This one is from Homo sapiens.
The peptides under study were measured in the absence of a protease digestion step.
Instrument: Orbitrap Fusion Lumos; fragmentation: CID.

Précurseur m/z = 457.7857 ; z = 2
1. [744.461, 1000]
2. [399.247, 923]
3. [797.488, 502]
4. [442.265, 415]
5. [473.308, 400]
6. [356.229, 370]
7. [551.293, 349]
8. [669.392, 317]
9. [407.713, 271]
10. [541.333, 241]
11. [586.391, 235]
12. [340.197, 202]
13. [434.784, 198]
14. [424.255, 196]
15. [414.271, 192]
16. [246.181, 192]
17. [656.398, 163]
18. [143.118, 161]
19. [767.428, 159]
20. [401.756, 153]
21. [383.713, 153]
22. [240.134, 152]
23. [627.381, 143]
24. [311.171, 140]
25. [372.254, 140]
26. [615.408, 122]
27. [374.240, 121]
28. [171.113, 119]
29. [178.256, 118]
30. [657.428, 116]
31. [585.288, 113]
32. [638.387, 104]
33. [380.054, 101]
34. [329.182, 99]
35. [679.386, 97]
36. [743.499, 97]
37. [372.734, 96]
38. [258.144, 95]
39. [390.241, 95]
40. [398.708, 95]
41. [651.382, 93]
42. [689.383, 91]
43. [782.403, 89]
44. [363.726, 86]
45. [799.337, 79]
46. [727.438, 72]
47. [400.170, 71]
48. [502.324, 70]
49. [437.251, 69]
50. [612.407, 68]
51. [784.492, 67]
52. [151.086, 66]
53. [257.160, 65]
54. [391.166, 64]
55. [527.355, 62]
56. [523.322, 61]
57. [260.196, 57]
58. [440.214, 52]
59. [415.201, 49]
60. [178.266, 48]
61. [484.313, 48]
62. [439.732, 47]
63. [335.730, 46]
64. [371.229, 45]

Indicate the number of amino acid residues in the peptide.
Peptide length = 9 residues.

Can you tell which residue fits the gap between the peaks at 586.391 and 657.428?
A difference of 71.037 is observed; it matches alanine (A), residue mass 71.037.

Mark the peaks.
y2+ +KV = 246.181, y3+ +Q = 374.240, y4+ +V = 473.308, y5+ +I = 586.391, y6+ +A = 657.428, y7+ +S = 744.461, y7++ = 372.734, b2+ +AV = 171.113, b3+ +S = 258.144, b4+ +A = 329.182, b5+ +I = 442.265, b6+ +V = 541.333, b7+ +Q = 669.392, b8+ +K = 797.488, b8++ = 399.247, y3-H2O+ = 356.229, y7-NH3+ = 727.438, y7-H2O++ = 363.726, b3-H2O+ = 240.134, b4-H2O+ = 311.171, b5-H2O+ = 424.255, b6-H2O+ = 523.322, b7-H2O+ = 651.382, b8-H2O++ = 390.241, a2+ = 143.118, a5+ = 414.271, internal QK = 257.160, internal VSAI = 371.229

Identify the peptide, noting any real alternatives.
AVSAIVQKV
Confidence in the match: firm, 99%

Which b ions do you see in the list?
b2, b3, b4, b5, b6, b7 and b8.